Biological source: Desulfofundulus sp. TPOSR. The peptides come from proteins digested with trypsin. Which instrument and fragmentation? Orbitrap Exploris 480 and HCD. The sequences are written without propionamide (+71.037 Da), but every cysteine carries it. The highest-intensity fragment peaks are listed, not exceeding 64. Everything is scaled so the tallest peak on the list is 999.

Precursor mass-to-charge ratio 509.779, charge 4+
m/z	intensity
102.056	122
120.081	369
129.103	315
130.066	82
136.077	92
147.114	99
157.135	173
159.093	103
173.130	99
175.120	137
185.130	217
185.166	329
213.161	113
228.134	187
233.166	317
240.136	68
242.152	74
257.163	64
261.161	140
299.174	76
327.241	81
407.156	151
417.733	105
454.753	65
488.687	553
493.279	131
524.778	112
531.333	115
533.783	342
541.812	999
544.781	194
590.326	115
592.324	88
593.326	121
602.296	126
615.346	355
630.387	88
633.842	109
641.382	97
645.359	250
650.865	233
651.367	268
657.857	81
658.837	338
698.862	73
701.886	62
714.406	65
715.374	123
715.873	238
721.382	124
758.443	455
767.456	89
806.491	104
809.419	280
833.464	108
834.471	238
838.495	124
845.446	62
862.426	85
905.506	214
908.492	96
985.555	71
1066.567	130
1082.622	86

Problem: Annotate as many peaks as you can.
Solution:
y1 175.120
y4 531.333
y6 809.419
y7 908.492
y7++ 454.753
y9 1066.567
y9++ 533.783
y10++ 590.326
y11++ 633.842
b3 327.241
b4++ 257.163
b5 641.382
y9-H2O++ 524.778
imm. E 102.056
imm. Y 136.077
imm. W 159.093

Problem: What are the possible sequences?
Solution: KVVWQESLGTVYDKVER (prob. 99%)

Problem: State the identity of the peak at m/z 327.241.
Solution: That peak, m/z 327.241, is b3: the first 3 residues (KVV), charge 1+.

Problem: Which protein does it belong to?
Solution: Glycine--tRNA ligase beta subunit (glyS, A0A1M6A5V4, Desulfofundulus thermosubterraneus), residues 350 to 366.